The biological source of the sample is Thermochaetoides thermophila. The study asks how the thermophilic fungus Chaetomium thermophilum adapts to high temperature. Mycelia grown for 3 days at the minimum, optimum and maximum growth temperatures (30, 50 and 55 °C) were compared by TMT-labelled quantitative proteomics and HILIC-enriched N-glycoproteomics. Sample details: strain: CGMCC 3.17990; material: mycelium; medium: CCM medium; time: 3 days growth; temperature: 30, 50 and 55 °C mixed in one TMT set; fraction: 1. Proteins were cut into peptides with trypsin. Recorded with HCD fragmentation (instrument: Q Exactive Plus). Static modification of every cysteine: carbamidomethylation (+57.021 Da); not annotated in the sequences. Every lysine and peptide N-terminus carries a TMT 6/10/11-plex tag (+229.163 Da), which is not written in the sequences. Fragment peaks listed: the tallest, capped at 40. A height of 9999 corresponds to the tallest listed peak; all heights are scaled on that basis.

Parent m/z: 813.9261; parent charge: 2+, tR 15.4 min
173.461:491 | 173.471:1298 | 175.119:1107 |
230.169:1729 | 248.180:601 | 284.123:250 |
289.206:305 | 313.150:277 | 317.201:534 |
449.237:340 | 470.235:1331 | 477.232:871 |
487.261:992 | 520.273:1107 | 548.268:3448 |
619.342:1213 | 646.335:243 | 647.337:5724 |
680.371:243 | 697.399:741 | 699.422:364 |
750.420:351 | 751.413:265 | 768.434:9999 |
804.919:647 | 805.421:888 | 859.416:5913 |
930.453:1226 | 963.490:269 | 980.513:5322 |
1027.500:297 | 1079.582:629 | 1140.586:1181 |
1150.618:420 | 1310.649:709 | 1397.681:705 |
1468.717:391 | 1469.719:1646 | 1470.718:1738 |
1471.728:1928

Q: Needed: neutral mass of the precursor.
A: Take the m/z, subtract 1.00728, multiply what remains by 2, and you get 1625.838 Da.

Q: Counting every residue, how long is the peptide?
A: Number of residues: 13.

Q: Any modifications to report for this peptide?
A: No, none to report.

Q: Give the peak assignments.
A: 175.119 y1, 487.261 y4, 697.399 y6, 768.434 y7, 980.513 y9, 1079.582 y10, 1150.618 y11, 1310.649 y12, 317.201 b1, 477.232 b2, 548.268 b3, 647.337 b4, 859.416 b6, 930.453 b7, 1027.500 b8, 1140.586 b9, 470.235 y4-NH3, 680.371 y6-NH3, 750.420 y7-H2O, 751.413 y7-NH3, 963.490 y9-NH3, 289.206 a1, 449.237 a2, 520.273 a3, 619.342 a4, 804.919 precursor-H2O++, 284.123 int. PDA, 313.150 int. PSQ, 230.169 cleaved tag, 805.421 precursor-H2O++ isotope

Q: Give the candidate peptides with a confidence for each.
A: SCAVPDAPLPSQR
Probability: 0.99

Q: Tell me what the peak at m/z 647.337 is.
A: What appears at m/z 647.337 is b4, namely the first 4 residues (SCAV), charge 1+.

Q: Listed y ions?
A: y1, y4, y6, y7, y9, y10, y11 and y12.

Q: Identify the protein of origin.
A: SET domain-containing protein (CTHT_0052690, G0SDR2, Chaetomium thermophilum), residues 428 to 440.